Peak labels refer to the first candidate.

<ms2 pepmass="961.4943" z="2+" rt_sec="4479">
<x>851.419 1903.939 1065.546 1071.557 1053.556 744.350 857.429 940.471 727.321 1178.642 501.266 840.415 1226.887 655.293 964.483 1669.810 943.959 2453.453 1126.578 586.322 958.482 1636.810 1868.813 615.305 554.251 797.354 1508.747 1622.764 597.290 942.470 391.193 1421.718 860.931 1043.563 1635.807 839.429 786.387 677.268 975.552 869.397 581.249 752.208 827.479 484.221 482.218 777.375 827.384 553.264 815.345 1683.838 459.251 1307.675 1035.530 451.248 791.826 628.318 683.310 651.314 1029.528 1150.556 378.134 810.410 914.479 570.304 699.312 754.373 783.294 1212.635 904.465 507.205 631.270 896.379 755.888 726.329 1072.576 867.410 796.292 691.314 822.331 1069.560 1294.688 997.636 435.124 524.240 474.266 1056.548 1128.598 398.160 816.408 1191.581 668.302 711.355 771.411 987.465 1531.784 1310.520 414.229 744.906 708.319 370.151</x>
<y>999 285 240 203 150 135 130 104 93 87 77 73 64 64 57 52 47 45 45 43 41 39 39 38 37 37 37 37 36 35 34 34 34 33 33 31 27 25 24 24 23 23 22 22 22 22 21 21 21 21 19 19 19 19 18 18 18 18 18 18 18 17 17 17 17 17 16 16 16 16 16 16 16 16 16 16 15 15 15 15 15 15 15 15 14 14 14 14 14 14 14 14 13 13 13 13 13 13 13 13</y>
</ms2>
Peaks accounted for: none made
ID: no confident match
Precursor neutral mass: 1920.974 Da

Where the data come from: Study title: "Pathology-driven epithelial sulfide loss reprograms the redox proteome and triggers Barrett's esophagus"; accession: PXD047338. The origin of the sample is Homo sapiens. Sample details: material: esophageal biopsy. Enzyme: trypsin. MS instrument: timsTOF Pro 2.